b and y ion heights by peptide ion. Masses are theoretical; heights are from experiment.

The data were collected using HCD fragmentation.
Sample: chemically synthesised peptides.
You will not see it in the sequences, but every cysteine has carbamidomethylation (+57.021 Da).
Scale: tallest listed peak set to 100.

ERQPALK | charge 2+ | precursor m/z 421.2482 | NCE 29
147.113 -- 100 = y1
582.299 -- 85 = b5
260.197 -- 46 = y2
695.383 -- 31 = b6
712.446 -- 14 = y6
291.653 -- 6 = b5^2

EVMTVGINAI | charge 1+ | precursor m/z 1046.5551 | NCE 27
915.460 -- 100 = b9
617.296 -- 79 = b6
730.380 -- 58 = b7
461.206 -- 42 = b4
586.356 -- 42 = y6
560.275 -- 32 = b5
687.404 -- 31 = y7
487.287 -- 24 = y5
360.159 -- 19 = b3
844.423 -- 18 = b8
317.182 -- 15 = y3
229.118 -- 13 = b2
818.444 -- 13 = y8

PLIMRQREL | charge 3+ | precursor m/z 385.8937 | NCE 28
529.811 -- 100 = y8^2
473.269 -- 68 = y7^2
416.727 -- 21 = y6^2
132.102 -- 7 = y1
211.144 -- 5 = b2

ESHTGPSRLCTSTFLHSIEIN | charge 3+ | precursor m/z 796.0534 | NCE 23
1071.008 -- 100 = b19^2
966.486 -- 79 = y17^2
133.061 -- 71 = y1
1017.010 -- 65 = y18^2
1127.550 -- 58 = b20^2
246.145 -- 47 = y2
906.428 -- 45 = b16^2
455.188 -- 34 = b4
354.141 -- 29 = b3
1006.486 -- 27 = b18^2
937.975 -- 27 = y16^2
837.899 -- 25 = b15^2
949.944 -- 22 = b17^2
712.362 -- 22 = y6
767.882 -- 21 = y13^2
375.187 -- 20 = y3
781.357 -- 17 = b14^2
575.304 -- 10 = y5
825.446 -- 9 = y7
217.082 -- 8 = b2
707.823 -- 8 = b13^2
613.783 -- 8 = b11^2
512.210 -- 7 = b5
563.259 -- 7 = b10^2

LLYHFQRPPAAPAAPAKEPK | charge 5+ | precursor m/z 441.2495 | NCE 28
335.200 -- 100 = y6^2
244.166 -- 68 = y2
669.393 -- 62 = y6
647.856 -- 53 = b11^2
454.764 -- 30 = y9^2
605.000 -- 29 = y17^3
731.901 -- 26 = b13^2
572.340 -- 25 = y5
612.338 -- 24 = b10^2
559.314 -- 21 = y16^3
147.113 -- 20 = y1
432.240 -- 15 = b11^3
501.303 -- 14 = y4
740.430 -- 10 = y7
227.175 -- 10 = b2
370.719 -- 9 = y7^2
622.854 -- 6 = y13^2
303.512 -- 5 = y9^3
373.208 -- 4 = y3